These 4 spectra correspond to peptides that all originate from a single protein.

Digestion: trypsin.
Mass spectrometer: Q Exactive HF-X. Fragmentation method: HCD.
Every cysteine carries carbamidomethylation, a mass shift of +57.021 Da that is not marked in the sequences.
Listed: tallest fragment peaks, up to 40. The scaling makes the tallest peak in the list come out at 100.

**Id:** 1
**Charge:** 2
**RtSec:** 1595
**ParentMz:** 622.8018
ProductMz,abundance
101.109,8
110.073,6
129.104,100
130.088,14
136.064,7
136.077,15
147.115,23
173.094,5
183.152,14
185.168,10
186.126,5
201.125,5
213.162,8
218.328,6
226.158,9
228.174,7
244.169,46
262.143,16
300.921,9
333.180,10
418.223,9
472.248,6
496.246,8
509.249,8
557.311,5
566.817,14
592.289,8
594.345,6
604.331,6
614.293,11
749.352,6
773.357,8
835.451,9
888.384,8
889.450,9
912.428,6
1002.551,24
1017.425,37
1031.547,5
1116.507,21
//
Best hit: KVEDNYYADK 99%
Interpreted peaks: 101.109 = a1, 129.104 = y1-H2O, 130.088 = y1-NH3, 136.077 = imm. Y, 147.115 = y1, 228.174 = b2, 262.143 = y2, 333.180 = y3, 472.248 = b4, 496.246 = y4, 614.293 = prec-NH3++, 749.352 = b6, 773.357 = y6, 888.384 = y7, 912.428 = b7, 1017.425 = y8, 1116.507 = y9

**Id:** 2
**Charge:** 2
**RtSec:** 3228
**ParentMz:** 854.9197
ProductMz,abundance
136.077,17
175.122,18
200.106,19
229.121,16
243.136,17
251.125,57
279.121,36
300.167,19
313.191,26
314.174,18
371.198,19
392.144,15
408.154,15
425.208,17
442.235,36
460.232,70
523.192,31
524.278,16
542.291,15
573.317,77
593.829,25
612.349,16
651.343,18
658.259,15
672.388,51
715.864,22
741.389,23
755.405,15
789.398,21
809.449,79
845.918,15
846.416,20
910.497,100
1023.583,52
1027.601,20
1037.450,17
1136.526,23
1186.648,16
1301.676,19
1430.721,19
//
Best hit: MFEDYLTHVIGNNR 99%
Interpreted peaks: 136.077 = imm. Y, 175.122 = y1, 251.125 = a2, 279.121 = b2, 460.232 = y4, 523.192 = b4, 573.317 = y5, 593.829 = y10++, 651.343 = y11++, 672.388 = y6, 715.864 = y12++, 789.398 = y13++, 809.449 = y7, 845.918 = prec-H2O++, 846.416 = prec-H2O++ iso1, 910.497 = y8, 1023.583 = y9, 1037.450 = b8, 1136.526 = b9, 1186.648 = y10, 1301.676 = y11, 1430.721 = y12

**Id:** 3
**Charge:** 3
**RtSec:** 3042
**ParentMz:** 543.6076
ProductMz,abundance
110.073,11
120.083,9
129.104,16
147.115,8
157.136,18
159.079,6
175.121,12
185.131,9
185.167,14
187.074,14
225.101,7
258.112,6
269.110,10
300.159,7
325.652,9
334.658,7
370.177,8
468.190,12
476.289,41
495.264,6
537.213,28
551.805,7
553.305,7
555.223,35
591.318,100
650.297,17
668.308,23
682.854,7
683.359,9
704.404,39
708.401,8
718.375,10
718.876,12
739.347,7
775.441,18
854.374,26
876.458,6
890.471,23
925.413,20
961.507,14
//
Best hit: HSNESIADAIDSTLR 99%
Interpreted peaks: 110.073 = imm. H, 157.136 = int IA-CO, 159.079 = int AD-CO, 175.121 = y1, 185.131 = int IA, 187.074 = int AD, 225.101 = b2, 258.112 = int ADA, 269.110 = b5-H2O++, 300.159 = int IAD, 325.652 = b6-H2O++, 334.658 = b6++, 370.177 = b7++, 468.190 = b4, 476.289 = y4, 537.213 = b5-H2O, 555.223 = b5, 591.318 = y5, 650.297 = b6-H2O, 668.308 = b6, 704.404 = y6, 739.347 = b7, 775.441 = y7, 854.374 = b8, 890.471 = y8, 925.413 = b9, 961.507 = y9

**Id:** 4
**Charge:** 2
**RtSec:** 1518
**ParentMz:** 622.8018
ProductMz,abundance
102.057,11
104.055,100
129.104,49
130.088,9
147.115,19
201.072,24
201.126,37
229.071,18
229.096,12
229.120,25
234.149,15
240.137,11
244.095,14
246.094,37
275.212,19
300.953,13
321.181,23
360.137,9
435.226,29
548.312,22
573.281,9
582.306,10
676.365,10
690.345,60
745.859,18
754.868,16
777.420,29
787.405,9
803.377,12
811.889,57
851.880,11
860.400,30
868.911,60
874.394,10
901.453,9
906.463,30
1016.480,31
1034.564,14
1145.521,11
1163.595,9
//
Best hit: VEDNYYADKK 99%
Interpreted peaks: 102.057 = imm. E, 129.104 = y1-H2O, 130.088 = y1-NH3, 147.115 = y1, 201.126 = a2, 229.120 = b2, 275.212 = y2, 787.405 = y6, 901.453 = y7, 1016.480 = y8, 1145.521 = y9
Another precursor seems to contribute: MNNESEEKETQLNSSK [z=3] - 234.149 = y2, 246.094 = b2, 321.181 = y3, 360.137 = b3, 435.226 = y4, 548.312 = y5, 676.365 = y6, 777.420 = y7, 906.463 = y8, 1034.564 = y9

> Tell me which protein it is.
Septation ring formation regulator EzrA (ezrA, A0AAW9JUH8, Carnobacterium maltaromaticum).

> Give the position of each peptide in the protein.
MFEDYLTHVIGNNR (315-328), HSNESIADAIDSTLR (515-529), KVEDNYYADK (558-567), VEDNYYADKK (559-568).

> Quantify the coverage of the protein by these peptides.
They cover 7% of the protein, 40 of its 571 residues.